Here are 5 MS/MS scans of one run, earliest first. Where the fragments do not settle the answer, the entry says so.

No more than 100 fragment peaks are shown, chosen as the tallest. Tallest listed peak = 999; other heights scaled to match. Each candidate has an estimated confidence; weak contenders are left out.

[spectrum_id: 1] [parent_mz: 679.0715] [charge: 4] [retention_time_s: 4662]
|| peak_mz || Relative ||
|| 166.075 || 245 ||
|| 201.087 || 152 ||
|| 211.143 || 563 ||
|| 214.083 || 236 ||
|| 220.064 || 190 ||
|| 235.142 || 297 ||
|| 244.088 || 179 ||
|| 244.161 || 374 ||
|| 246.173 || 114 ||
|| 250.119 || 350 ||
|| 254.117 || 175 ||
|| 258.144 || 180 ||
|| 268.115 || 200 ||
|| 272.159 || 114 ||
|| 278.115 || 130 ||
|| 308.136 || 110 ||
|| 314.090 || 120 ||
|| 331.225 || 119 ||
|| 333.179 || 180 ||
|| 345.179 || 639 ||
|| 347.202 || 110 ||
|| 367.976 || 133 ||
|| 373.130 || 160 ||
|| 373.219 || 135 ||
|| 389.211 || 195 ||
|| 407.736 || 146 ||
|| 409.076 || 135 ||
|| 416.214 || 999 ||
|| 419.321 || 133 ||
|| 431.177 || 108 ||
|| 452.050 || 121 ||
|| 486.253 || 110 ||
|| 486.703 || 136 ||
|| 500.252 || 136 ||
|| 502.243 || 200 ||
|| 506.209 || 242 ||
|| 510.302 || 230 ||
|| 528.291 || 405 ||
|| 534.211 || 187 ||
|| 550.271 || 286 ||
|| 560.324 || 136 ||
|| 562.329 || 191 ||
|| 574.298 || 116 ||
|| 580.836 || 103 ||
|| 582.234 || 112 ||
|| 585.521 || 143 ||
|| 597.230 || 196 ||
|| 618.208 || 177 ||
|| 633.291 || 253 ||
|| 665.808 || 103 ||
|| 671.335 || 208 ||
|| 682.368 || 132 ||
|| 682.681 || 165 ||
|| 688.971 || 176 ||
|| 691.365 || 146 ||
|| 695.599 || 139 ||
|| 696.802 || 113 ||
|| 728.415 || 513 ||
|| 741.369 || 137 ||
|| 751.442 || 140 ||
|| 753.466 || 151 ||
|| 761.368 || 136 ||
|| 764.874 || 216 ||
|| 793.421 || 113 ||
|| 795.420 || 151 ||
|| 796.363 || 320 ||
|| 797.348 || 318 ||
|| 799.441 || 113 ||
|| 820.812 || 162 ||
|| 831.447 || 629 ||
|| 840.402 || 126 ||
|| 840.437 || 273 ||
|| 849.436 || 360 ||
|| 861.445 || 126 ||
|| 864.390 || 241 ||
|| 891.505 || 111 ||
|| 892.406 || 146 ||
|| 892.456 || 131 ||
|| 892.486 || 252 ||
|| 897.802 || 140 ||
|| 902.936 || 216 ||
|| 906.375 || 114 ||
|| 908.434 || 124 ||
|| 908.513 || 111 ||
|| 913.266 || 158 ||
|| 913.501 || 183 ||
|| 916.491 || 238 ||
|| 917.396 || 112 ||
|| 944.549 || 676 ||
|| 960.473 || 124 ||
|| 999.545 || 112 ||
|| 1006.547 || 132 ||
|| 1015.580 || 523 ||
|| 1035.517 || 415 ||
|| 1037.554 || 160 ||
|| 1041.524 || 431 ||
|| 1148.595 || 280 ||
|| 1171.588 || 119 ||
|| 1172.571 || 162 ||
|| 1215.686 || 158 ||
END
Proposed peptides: {"VYPDTGYINYDQLEENASLFHPK": "fairly high, 90%"}
Elemental formula: C124H177N29O40
Bond coverage: 9 of 22
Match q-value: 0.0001
Source protein: Serine hydroxymethyltransferase (Shmt1, Q6TXG7)
Protein positions: 371-393
Peak annotations: 235.142 (a2); 244.161 (y2); 528.291 (y4); 633.291 (b6); 728.415 (y6); 796.363 (b7); 799.441 (y7); 902.936 (y15 2+); 913.501 (y8); 1171.588 (y10)

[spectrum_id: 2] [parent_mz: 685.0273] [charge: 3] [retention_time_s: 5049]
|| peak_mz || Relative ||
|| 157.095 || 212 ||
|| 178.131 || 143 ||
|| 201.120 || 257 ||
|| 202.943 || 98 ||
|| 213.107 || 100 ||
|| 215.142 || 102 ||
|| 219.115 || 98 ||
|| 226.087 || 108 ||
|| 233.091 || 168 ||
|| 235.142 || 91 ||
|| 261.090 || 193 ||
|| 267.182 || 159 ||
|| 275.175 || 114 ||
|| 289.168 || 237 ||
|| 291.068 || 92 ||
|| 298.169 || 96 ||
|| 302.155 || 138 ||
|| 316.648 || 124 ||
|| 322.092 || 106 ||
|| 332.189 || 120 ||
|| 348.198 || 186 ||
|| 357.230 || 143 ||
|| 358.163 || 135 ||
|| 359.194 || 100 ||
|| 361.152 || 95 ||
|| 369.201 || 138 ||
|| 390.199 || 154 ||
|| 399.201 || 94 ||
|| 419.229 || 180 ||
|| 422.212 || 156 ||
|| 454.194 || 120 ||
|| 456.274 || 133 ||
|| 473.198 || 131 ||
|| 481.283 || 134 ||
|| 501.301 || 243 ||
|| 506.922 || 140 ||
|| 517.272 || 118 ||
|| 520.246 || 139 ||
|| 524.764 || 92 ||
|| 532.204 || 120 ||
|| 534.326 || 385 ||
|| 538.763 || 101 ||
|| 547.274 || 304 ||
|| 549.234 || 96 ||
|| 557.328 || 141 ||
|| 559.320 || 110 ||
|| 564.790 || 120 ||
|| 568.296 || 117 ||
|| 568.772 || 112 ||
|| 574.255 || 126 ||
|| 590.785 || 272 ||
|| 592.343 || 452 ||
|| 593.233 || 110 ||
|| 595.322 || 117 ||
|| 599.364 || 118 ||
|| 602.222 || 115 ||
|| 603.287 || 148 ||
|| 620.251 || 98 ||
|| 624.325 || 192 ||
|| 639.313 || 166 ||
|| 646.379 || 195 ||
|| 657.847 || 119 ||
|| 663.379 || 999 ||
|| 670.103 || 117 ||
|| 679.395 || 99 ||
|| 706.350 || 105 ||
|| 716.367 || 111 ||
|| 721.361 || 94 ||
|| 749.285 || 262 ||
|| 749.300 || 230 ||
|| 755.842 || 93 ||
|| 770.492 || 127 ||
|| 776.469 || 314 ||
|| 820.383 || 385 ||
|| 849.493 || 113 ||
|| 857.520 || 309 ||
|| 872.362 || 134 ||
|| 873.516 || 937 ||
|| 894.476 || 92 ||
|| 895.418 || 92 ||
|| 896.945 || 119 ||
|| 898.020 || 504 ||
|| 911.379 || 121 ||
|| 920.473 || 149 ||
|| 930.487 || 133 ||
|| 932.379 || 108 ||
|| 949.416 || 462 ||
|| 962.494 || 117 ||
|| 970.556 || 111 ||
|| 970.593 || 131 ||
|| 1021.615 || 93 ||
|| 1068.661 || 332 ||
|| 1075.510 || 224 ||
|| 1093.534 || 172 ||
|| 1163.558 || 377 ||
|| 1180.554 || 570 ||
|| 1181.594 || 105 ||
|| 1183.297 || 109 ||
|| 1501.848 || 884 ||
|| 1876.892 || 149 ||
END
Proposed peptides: {"MELLHPLGSDSPIAGFLQK": "high, 99%"}
Elemental formula: C93H149N23O27S
Bond coverage: 9 of 18
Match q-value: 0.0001
Source protein: Methylmalonyl CoA epimerase (Mcee, A0A8I6AMQ5)
Protein positions: 158-176
Peak annotations: 233.091 (a2); 261.090 (b2); 275.175 (y2); 332.189 (y6 2+); 547.274 (b10 2+); 590.785 (b11 2+); 592.343 (y5); 624.325 (b5); 639.313 (b12 2+); 657.847 (y13-H2O 2+); 663.379 (y6); 721.361 (b6); 776.469 (y7); 873.516 (y8); 1075.510 (b10-H2O); 1093.534 (b10); 1180.554 (b11)

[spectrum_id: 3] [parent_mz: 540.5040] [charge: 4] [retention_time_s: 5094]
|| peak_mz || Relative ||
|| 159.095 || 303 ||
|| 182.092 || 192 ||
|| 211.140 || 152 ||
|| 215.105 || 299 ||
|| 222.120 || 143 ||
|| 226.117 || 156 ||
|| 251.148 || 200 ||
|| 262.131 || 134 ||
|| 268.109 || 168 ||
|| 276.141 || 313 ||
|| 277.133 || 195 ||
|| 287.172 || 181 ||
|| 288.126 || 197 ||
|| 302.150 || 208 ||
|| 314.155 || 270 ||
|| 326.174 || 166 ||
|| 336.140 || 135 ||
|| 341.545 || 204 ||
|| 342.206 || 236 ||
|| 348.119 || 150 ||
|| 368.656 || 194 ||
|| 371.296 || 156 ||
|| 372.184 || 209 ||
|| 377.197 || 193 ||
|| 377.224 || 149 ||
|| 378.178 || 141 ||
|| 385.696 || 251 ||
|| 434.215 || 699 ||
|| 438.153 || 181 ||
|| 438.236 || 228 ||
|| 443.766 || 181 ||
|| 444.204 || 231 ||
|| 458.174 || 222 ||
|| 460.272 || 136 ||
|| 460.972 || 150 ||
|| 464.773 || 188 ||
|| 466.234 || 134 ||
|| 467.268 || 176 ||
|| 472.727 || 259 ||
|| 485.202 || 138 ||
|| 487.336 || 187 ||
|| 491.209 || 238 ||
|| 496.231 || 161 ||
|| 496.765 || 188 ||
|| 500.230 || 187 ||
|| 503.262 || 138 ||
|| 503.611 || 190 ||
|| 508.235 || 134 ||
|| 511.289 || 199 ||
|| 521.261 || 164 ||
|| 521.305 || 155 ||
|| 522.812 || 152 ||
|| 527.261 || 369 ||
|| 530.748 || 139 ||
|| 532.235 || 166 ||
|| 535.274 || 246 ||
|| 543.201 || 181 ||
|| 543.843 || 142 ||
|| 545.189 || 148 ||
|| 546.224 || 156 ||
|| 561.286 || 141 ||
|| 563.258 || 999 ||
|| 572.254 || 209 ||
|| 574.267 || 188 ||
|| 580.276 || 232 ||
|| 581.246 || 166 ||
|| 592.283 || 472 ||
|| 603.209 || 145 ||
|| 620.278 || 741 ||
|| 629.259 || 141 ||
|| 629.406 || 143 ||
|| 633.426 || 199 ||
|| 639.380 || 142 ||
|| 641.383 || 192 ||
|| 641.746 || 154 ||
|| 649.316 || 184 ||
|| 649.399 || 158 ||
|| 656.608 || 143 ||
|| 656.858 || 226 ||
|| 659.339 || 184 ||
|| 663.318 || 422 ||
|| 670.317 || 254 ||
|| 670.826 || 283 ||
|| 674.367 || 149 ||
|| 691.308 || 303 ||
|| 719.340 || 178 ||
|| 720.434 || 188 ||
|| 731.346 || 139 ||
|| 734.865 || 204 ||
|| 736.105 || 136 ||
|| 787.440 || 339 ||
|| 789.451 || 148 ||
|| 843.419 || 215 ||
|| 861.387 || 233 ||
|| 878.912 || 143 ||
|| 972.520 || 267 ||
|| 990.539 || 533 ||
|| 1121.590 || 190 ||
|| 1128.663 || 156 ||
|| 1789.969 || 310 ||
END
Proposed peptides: {"RYGGEGAESMMGFFHELLK": "high, 99%"}
Elemental formula: C96H143N25O28S2
Bond coverage: 9 of 18
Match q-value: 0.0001
Source protein: 2-oxoadipate dehydrogenase complex component E1 (Dhtkd1, Q4KLP0)
Protein positions: 189-207
Peak annotations: 336.140 (MGF internal); 377.197 (b3); 434.215 (b4); 467.268 (y7 2+); 527.261 (FHEL internal); 546.224 (b5-NH3); 561.286 (y9 2+); 563.258 (b5); 592.283 (a6); 620.278 (b6); 639.380 (y5); 663.318 (a7); 691.308 (b7); 734.865 (y12 2+); 972.520 (y8-H2O); 990.539 (y8); 1121.590 (y9)

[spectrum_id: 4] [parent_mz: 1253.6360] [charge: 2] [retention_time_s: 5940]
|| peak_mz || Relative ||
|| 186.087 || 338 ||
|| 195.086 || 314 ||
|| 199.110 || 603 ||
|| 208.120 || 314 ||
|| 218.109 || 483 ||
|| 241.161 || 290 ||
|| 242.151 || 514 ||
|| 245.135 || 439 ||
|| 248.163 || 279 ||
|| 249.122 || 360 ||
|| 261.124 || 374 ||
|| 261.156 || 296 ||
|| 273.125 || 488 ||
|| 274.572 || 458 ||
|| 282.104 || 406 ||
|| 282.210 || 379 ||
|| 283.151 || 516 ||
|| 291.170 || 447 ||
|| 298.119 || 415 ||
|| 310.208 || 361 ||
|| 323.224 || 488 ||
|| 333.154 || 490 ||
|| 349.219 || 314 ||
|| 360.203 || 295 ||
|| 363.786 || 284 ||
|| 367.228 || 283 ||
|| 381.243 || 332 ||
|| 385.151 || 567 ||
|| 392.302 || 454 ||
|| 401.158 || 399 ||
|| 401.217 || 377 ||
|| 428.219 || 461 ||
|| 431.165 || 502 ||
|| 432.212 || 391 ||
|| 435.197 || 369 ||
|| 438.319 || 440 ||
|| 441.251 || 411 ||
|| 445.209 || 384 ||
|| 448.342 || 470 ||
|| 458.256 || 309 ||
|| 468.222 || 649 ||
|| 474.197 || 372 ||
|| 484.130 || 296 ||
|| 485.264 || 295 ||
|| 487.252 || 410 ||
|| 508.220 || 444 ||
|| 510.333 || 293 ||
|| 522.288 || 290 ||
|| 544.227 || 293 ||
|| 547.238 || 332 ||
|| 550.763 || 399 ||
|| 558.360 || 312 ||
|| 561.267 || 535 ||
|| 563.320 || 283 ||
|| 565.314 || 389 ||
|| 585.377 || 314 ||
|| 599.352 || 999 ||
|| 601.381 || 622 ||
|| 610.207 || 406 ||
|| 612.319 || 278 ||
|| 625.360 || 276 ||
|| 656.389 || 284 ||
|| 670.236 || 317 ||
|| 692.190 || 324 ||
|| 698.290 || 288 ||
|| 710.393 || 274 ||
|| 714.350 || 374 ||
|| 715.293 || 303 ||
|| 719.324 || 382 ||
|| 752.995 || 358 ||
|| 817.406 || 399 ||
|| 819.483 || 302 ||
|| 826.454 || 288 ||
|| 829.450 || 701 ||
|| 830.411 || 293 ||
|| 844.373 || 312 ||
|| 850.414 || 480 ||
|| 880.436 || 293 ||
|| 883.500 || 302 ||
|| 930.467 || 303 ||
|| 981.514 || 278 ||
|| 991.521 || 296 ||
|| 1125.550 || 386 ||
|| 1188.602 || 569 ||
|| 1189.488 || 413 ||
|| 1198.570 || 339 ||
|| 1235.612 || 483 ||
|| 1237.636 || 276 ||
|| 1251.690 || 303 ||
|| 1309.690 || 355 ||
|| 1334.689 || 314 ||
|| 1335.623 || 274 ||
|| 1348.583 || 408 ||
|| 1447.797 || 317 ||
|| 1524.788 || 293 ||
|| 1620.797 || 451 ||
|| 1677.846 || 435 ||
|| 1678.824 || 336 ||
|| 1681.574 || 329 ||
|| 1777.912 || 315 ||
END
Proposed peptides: {"STTPVIMVGPGTGIAPFMGFIQER": "low, 60%"}
Peak annotations: 432.212 (y3); 599.352 (b6); 829.450 (b8); 830.411 (y16-H2O 2+); 880.436 (y7); 1620.797 (y15); 1677.846 (y16)

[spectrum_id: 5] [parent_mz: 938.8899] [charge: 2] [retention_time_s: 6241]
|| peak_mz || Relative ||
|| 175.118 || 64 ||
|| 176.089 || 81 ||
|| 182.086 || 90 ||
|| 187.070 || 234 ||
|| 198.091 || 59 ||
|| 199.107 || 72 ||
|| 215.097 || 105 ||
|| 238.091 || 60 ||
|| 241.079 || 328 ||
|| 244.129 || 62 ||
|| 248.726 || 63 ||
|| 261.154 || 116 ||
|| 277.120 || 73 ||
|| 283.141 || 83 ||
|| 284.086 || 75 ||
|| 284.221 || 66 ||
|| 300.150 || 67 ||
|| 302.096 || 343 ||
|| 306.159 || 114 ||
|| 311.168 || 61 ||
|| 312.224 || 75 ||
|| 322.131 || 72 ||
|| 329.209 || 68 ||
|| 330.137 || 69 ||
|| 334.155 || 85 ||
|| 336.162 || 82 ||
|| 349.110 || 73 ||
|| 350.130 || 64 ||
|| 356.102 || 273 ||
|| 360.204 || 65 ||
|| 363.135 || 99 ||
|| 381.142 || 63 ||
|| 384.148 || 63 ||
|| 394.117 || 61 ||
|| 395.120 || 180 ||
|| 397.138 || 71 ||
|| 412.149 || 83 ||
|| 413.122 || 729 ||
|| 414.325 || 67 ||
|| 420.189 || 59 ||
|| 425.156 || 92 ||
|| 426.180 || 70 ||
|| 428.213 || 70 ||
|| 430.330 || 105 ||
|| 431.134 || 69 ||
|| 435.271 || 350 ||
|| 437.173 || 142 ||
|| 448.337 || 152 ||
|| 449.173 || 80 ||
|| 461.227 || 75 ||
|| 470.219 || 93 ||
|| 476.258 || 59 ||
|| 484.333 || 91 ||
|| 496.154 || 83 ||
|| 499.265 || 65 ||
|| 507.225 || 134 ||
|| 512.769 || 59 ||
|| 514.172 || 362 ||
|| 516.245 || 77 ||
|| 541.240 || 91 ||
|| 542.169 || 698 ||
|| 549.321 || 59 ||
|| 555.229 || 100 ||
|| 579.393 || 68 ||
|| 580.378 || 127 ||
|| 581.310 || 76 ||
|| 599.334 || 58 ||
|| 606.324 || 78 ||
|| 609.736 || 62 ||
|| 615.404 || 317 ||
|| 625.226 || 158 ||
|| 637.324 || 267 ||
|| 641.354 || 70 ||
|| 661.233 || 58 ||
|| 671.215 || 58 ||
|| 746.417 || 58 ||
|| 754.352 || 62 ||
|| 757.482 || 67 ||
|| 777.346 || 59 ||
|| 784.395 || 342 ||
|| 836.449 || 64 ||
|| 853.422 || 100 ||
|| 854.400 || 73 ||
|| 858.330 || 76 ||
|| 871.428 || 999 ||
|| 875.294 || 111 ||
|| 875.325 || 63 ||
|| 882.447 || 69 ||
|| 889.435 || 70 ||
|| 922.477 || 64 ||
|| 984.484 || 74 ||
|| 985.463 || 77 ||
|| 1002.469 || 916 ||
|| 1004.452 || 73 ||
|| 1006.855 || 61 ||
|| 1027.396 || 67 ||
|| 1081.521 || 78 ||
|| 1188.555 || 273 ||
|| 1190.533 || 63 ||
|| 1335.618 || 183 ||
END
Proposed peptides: {"[-17.0265]-QEDGEFWMSFSDFLR": "high, 99%"}
Elemental formula: C86H113N19O27S
Bond coverage: 10 of 14
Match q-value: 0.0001
Source protein: Calpain-2 catalytic subunit (Capn2, Q07009)
Protein positions: 319-333
Peak annotations: 175.118 (y1); 241.079 (b2); 284.086 (EDG-H2O internal); 302.096 (EDG internal); 356.102 (b3); 395.120 (b4-H2O); 435.271 (y3); 542.169 (b5); 637.324 (y5); 784.395 (y6); 853.422 (y7-H2O); 854.400 (y7-NH3); 871.428 (y7); 875.325 (b7); 1002.469 (y8); 1188.555 (y9); 1335.618 (y10)

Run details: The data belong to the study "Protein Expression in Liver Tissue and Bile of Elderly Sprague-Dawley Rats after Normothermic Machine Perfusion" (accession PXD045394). The specimen is from Rattus norvegicus. The study asks how donor age affects liver graft quality during normothermic ex vivo machine perfusion. Livers from 3- and 12-month-old rats were either perfused for 6 hours at 37 °C or kept in static cold storage as reference (6 per group). Liver tissue and bile after perfusion were analysed by label-free proteomics. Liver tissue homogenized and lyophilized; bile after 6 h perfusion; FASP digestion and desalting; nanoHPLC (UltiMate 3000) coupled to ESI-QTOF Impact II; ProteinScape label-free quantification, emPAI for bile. Experimental condition: strain: Sprague-Dawley; material: liver tissue. Protease used: trypsin. Instrument | impact II.